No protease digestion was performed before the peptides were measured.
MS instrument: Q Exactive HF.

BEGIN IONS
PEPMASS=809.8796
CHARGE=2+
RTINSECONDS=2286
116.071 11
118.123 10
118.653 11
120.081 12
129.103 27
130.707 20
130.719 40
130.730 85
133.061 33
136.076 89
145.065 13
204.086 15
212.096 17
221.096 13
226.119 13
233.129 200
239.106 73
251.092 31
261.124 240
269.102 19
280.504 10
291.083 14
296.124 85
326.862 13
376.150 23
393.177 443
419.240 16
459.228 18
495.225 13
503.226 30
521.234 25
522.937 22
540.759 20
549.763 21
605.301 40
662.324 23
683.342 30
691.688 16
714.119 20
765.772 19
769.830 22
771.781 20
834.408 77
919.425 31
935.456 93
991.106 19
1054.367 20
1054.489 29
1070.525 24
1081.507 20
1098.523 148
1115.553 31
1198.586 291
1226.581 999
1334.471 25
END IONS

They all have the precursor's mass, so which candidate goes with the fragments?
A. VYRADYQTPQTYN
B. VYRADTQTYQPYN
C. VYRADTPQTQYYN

It's B: VYRADTQTYQPYN. b and y ions matched: 5 for A, 12 for B and 5 for C.

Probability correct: 99%
Fragment assignments:
* 133.061 = y1
* 136.076 = Imm-Y
* 226.119 = QP internal
* 233.129 = PY-28 internal
* 261.124 = PY internal
* 296.124 = y2
* 376.150 = y3-17
* 393.177 = y3
* 419.240 = b3
* 459.228 = b8-18^2
* 503.226 = y4-18
* 521.234 = y4
* 540.759 = b9-18^2
* 549.763 = b9^2
* 605.301 = b5
* 662.324 = b11^2
* 834.408 = b7
* 935.456 = b8
* 1070.525 = a9
* 1081.507 = b9-17
* 1098.523 = b9
* 1198.586 = a10
* 1226.581 = b10